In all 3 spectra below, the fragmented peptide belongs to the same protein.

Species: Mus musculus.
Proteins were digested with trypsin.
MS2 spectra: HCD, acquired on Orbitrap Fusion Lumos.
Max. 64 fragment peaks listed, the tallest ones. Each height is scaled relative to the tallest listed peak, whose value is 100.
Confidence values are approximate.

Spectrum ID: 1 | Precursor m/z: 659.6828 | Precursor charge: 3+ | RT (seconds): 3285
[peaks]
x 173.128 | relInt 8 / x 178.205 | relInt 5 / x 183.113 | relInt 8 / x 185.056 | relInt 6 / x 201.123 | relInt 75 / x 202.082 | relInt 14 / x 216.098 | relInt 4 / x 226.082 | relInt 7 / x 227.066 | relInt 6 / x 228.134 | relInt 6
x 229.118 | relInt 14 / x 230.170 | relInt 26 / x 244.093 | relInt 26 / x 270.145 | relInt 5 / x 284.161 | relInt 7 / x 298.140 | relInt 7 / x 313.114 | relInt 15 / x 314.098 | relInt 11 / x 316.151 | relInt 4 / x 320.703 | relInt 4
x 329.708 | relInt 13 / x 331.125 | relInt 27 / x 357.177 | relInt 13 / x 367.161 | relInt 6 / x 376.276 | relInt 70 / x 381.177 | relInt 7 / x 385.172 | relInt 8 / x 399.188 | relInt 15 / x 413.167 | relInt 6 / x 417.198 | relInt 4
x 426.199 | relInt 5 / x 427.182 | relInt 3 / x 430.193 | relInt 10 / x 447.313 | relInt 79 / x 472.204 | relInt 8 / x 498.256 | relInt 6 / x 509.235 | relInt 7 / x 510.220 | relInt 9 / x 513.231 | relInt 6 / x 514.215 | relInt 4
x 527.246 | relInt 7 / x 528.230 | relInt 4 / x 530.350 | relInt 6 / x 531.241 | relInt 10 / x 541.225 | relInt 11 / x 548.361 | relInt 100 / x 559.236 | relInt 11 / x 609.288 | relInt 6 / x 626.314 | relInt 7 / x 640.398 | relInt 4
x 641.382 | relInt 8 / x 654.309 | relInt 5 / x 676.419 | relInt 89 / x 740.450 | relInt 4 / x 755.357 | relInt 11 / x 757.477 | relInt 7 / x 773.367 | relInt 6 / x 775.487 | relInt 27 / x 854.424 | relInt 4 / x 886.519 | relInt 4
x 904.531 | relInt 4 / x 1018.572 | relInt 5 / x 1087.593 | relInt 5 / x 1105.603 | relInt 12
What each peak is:
201.123 a2
202.082 int. SN
216.098 int. QD-CO
228.134 int. VQ
229.118 b2
230.170 whole tag
244.093 int. QD
298.140 int. DSL-H2O
313.114 int. QDS-H2O
316.151 int. DSL
329.708 y4-H2O(2+)
331.125 int. QDS
357.177 b3
376.276 y1
417.198 int. DSLT
430.193 int. VSNE
447.313 y2
472.204 b4
530.350 y3-H2O
531.241 a5
541.225 b5-H2O
548.361 y3
559.236 b5
654.309 b6-H2O
676.419 y4
755.357 b7-H2O
757.477 y5-H2O
773.367 b7
775.487 y5
854.424 b8-H2O
886.519 y6-H2O
904.531 y6
1018.572 y7
1087.593 y8-H2O
1105.603 y8
Rank 1: DIQDSLTVSNEVQTAK[TMT6plex]
Confidence: 0.99

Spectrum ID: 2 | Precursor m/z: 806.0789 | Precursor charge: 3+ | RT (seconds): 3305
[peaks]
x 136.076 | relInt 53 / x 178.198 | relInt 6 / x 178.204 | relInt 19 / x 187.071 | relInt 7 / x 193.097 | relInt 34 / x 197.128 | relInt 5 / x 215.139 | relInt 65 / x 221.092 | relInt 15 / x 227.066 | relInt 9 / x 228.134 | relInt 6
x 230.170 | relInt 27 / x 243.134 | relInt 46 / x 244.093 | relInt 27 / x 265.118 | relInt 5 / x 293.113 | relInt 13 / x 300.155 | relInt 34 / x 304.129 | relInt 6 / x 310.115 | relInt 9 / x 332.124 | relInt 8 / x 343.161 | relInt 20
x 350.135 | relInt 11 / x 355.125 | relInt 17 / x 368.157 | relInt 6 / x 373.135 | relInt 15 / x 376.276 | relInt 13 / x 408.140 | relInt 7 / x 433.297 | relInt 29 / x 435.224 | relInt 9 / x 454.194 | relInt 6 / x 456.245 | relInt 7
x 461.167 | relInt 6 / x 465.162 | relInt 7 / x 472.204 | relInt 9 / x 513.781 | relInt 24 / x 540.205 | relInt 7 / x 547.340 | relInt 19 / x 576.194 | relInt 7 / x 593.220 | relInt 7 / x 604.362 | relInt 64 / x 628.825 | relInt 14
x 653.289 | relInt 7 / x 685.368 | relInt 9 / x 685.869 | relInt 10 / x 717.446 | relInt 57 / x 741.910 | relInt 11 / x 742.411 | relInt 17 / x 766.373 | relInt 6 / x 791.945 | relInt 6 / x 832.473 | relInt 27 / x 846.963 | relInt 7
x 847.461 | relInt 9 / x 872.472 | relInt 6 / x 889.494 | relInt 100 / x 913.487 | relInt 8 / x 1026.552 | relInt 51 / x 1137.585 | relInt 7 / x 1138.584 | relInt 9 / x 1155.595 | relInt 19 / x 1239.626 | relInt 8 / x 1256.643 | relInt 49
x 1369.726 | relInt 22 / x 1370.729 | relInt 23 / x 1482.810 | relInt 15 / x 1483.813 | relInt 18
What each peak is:
136.076 imm Y
187.071 int. EG
193.097 int. GY-CO
215.139 a2
221.092 int. GY
228.134 int. QV
230.170 whole tag
243.134 b2
244.093 int. DQ
265.118 int. YE-CO
293.113 int. YE
300.155 b3
310.115 int. HGD
332.124 int. EGY-H2O
343.161 int. DQV
350.135 int. EGY
355.125 int. EDQ-H2O
368.157 int. TEH
373.135 int. EDQ
376.276 y1
408.140 int. YED
433.297 y2
456.245 int. DQVL
465.162 int. GYED
472.204 int. EDQV
513.781 y8(2+)
547.340 y3
604.362 y4
628.825 y10(2+)
685.368 y11(2+)
685.869 y11(2+) 13C
717.446 y5
741.910 y12(2+)
742.411 y12(2+) 13C
832.473 y6
846.963 y14-NH3(2+)
847.461 y14-NH3(2+) 13C
872.472 y7-NH3
889.494 y7
1026.552 y8
1137.585 y9-H2O
1138.584 y9-H2O 13C
1155.595 y9
1239.626 y10-NH3
1256.643 y10
1369.726 y11
1370.729 y11 13C
1482.810 y12
1483.813 y12 13C
Rank 1: IEGYEDQVLITEHGDLGNGK[TMT6plex]
Confidence: 0.99

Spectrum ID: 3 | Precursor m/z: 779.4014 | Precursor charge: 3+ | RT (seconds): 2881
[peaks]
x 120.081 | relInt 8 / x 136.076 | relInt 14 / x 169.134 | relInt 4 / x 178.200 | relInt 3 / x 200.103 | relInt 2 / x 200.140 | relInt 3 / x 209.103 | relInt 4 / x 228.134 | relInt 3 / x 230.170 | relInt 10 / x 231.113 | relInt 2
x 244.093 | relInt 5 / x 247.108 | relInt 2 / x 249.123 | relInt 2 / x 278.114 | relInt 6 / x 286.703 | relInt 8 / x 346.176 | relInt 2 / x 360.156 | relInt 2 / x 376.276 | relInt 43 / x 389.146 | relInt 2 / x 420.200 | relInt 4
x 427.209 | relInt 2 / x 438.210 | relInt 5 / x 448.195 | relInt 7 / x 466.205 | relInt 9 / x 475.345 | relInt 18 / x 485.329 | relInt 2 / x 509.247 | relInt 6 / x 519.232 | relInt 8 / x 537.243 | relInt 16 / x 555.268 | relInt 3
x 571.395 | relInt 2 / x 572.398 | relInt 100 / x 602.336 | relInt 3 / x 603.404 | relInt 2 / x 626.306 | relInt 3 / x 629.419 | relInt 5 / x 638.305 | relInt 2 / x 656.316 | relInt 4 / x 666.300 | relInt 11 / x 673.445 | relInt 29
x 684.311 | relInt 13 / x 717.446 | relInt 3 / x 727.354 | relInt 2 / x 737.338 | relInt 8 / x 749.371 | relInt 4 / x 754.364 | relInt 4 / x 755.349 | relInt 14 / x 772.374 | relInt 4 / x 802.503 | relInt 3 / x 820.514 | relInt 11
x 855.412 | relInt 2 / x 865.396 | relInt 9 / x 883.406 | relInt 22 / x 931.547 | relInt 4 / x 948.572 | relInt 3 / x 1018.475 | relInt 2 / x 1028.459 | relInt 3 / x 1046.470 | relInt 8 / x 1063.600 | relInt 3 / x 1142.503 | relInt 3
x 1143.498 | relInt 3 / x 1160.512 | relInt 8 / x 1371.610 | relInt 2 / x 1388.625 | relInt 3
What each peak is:
120.081 imm F
136.076 imm Y
200.103 int. AQ
200.140 int. NL-CO
209.103 int. AH
228.134 int. NL
230.170 whole tag
231.113 int. FT-H2O
244.093 int. DQ
249.123 int. FT
278.114 int. YN
286.703 y3(2+)
346.176 int. FTP
376.276 y1
427.209 int. AHAF
438.210 a5
448.195 b5-H2O
466.205 b5
475.345 y2
509.247 a6
519.232 b6-H2O
537.243 b6
572.398 y3
656.316 a7
666.300 b7-H2O
673.445 y4
684.311 b7
727.354 a8
737.338 b8-H2O
755.349 b8
802.503 y5-H2O
820.514 y5
855.412 a9
865.396 b9-H2O
883.406 b9
931.547 y6-NH3
948.572 y6
1018.475 a10
1028.459 b10-H2O
1046.470 b10
1063.600 y7
1142.503 b11-H2O
1143.498 b11-H2O 13C
1160.512 b11
1371.610 b13-NH3
1388.625 b13
Rank 1: EGAAHAFAQYNLDQFTPVK[TMT6plex]
Confidence: 0.99

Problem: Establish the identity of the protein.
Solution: F-actin-capping protein subunit alpha-2 (Capza2, P47754).

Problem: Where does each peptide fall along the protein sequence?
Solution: EGAAHAFAQYNLDQFTPVK (48-66), IEGYEDQVLITEHGDLGNGK (67-86), DIQDSLTVSNEVQTAK (211-226).

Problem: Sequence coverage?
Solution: Coverage 19% (55/286 residues).